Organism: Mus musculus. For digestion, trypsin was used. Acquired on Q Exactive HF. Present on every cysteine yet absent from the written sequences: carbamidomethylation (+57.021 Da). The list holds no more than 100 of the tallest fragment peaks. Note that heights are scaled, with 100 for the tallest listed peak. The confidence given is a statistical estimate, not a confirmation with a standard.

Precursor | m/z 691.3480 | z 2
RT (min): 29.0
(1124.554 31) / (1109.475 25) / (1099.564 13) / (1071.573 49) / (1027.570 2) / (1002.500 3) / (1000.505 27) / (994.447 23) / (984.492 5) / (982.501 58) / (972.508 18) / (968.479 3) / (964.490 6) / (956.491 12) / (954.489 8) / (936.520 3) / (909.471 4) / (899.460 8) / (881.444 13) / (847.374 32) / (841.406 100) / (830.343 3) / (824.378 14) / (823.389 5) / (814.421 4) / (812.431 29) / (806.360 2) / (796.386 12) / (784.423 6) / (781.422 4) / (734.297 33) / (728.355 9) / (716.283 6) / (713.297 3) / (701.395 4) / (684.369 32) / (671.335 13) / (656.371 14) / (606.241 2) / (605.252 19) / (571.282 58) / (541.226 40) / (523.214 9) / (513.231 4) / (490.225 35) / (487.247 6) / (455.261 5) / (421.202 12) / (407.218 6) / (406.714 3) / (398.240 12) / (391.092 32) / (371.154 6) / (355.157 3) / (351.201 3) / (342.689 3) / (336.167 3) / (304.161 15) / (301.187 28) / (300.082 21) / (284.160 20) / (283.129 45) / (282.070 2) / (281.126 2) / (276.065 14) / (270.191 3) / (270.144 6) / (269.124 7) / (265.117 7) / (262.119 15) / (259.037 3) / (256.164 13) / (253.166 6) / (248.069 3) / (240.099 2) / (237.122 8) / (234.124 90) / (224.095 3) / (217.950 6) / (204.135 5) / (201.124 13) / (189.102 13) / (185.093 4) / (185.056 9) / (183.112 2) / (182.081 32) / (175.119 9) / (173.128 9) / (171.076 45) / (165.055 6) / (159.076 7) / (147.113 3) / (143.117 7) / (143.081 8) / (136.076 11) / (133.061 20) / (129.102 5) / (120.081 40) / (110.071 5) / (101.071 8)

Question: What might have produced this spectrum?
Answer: LREGDIQSTVTY
Confidence: confident

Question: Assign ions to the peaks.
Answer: {"182.08": "y1", "283.13": "y2", "270.19": "b2", "571.28": "b5", "684.37": "b6", "342.69": "b6²⁺", "812.43": "b7", "406.71": "b7²⁺", "899.46": "b8", "1000.51": "b9", "1099.56": "b10", "265.12": "y2-H2O", "253.17": "b2-NH3", "881.44": "b8-H2O", "982.50": "b9-H2O", "656.37": "a6", "972.51": "a9", "1071.57": "a10", "101.07": "immonium Q", "136.08": "immonium Y"}

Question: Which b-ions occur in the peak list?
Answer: b2, b5, b6, b7, b8, b9 and b10.